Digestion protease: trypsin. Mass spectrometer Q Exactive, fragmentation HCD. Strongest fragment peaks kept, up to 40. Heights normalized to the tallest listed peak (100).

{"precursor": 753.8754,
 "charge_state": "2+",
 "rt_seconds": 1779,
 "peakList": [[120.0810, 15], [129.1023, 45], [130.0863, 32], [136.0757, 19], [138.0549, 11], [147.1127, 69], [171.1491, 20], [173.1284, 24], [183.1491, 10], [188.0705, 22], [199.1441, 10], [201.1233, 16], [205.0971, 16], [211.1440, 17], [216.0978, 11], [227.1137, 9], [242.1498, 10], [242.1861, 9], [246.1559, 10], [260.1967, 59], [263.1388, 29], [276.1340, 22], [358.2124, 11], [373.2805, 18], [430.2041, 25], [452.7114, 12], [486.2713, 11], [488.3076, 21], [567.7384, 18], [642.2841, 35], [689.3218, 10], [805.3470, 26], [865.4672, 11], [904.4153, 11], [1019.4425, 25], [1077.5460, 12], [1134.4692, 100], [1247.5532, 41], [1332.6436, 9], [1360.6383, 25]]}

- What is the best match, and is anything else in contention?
  SRGEPDYVDDILK (near certain, 99%)

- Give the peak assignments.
  y(1) = 147.11, y(2) = 260.20, y(3) = 373.28, y(4) = 488.31, y(7) = 865.47, y(9) = 1077.55, b(4) = 430.20, b(6) = 642.28, b(7) = 805.35, b(8) = 904.42, b(8)^2 = 452.71, b(9) = 1019.44, b(10) = 1134.47, b(10)^2 = 567.74, b(11) = 1247.55, b(12) = 1360.64, y(1)-H2O = 129.10, y(1)-NH3 = 130.09, y(2)-H2O = 242.19, b(2)-NH3 = 227.11, a(12) = 1332.64, int(YV) = 263.14, imm. Y = 136.08

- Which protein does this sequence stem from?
  DNA translocase FtsK (JBJ86_14875, A0A129WBF9), residues 696 to 708; number of other genes with the same peptide: 2.

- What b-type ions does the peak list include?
  b4, b6, b7, b8, b9, b10, b11 and b12.

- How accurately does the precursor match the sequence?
  Taking 753.8754 as the calculated m/z, the error equals 0.0 ppm.

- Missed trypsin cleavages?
  Missed sites: 1, after R2.